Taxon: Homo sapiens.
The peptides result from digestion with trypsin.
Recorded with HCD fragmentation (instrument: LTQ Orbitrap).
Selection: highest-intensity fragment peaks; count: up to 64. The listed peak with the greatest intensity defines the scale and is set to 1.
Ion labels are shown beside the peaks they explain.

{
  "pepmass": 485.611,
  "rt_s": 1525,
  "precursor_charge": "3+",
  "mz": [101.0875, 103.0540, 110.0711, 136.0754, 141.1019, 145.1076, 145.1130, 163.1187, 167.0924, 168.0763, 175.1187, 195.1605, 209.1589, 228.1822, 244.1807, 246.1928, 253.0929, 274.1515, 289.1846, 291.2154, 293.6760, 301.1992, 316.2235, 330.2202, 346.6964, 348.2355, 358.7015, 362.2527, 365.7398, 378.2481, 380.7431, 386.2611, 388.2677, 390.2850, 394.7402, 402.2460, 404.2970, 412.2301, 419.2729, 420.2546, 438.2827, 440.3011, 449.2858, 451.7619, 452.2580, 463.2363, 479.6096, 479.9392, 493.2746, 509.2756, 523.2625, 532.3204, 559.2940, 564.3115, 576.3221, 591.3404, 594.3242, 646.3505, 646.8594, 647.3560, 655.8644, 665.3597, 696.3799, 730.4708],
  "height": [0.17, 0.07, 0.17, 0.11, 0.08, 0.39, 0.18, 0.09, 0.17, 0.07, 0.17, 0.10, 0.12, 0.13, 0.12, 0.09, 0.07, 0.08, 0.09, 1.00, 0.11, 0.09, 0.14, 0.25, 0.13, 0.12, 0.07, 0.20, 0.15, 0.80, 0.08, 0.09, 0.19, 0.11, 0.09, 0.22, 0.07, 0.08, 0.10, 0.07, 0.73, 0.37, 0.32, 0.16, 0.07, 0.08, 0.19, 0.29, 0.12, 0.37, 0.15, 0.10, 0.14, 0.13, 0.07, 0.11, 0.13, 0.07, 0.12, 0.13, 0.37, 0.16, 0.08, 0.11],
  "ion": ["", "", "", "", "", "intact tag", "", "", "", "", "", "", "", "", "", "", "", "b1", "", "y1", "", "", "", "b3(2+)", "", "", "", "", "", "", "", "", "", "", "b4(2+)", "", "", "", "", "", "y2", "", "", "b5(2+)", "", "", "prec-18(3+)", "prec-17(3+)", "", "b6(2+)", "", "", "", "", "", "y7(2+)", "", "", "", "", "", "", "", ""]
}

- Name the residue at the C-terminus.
  Lysine [K].

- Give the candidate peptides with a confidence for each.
  [iTRAQ4plex]-EIK[iTRAQ4plex]ENDFK[iTRAQ4plex] [almost certain]